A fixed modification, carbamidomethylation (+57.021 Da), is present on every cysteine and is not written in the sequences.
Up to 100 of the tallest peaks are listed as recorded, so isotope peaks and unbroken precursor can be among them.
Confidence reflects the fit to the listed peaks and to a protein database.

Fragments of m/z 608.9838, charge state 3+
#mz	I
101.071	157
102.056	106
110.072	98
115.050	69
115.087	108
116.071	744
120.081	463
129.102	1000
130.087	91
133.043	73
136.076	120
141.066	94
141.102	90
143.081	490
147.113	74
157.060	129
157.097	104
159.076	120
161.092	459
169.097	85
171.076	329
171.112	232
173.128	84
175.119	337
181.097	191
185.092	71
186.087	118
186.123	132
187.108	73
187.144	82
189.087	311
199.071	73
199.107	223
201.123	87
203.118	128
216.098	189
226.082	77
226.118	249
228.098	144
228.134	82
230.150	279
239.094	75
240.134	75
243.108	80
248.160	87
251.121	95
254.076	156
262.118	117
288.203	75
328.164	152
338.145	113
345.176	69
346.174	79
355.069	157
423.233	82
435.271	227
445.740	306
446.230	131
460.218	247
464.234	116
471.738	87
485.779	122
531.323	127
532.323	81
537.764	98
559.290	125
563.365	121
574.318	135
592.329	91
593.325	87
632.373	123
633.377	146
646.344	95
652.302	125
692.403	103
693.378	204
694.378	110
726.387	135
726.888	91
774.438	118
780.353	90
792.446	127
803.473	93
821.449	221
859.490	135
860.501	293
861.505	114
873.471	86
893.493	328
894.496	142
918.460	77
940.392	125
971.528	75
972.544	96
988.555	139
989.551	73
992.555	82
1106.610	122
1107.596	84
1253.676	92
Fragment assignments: 102.056 (y(1)-18), 116.071 (y(2)-17^2), 120.081 (Imm-F), 161.092 (a(2)), 171.076 (b(2)-18), 186.087 (GGA internal), 189.087 (b(2)), 216.098 (TGG internal), 226.118 (GAP internal), 228.098 (b(3)-18), 230.150 (y(2)-18), 248.160 (y(2)), 328.164 (PTF-18 internal), 345.176 (y(3)-18), 346.174 (PTF internal), 460.218 (PTFN internal), 464.234 (y(4)), 559.290 (PTFNV internal), 574.318 (y(5)-18), 592.329 (y(5)), 693.378 (y(6)), 694.378 (y(6) M+1), 726.387 (y(13)^2), 726.888 (y(13)^2 M+1), 774.438 (y(7)-18), 792.446 (y(7)), 893.493 (y(8)), 894.496 (y(8) M+1), 992.555 (y(9)), 1106.610 (y(10)), 1253.676 (y(11))
Potential peptides:
  STGGAPTFNVTVTKTDKT | 99%
Modified residues: none | Elemental formula: C78H129N21O29 | Calculated monoisotopic mass: 1823.9265 Da | Source protein: Profilin-1 (PFN1, P07737) | Protein positions: 92-109 | Species: Homo sapiens

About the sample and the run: The analysed material came from Homo sapiens. Cytoplasmic protein fraction of PBMCs, tryptic digest, shotgun LC-MS/MS on a Q Exactive. Which fragmentation method? HCD.